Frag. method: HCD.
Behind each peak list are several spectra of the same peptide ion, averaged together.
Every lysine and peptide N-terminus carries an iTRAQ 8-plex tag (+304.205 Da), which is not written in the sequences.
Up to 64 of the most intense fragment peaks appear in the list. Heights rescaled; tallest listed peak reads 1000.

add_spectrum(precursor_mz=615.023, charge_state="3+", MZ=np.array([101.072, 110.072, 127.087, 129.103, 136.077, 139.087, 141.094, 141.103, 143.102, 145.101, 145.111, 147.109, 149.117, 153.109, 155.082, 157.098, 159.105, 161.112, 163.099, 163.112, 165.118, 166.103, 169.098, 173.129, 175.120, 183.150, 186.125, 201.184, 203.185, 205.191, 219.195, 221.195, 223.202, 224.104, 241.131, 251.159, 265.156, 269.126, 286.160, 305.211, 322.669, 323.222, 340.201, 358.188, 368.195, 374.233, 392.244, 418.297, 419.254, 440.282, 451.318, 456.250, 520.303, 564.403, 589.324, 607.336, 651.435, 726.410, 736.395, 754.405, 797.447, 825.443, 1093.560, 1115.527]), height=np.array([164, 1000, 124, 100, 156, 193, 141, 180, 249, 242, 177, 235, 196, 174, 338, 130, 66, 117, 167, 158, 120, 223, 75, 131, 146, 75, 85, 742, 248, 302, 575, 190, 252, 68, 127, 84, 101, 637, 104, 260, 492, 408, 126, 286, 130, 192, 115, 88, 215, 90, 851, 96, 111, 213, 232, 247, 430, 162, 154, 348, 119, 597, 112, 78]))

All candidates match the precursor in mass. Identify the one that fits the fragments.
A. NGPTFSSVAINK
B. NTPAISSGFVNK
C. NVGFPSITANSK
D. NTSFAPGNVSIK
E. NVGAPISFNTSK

Answer D: NTSFAPGNVSIK.

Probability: 99%
Ion assignments: {"y1": 451.318, "y2": 564.403, "y3": 651.435, "b1": 419.254, "b2": 520.303, "b3": 607.336, "b4": 754.405, "b5": 825.443, "b8": 1093.560, "b3-H2O": 589.324, "b4-H2O": 736.395, "a4": 726.410, "a5": 797.447, "int PGN": 269.126, "int PGNV": 368.195, "intact tag": 305.211}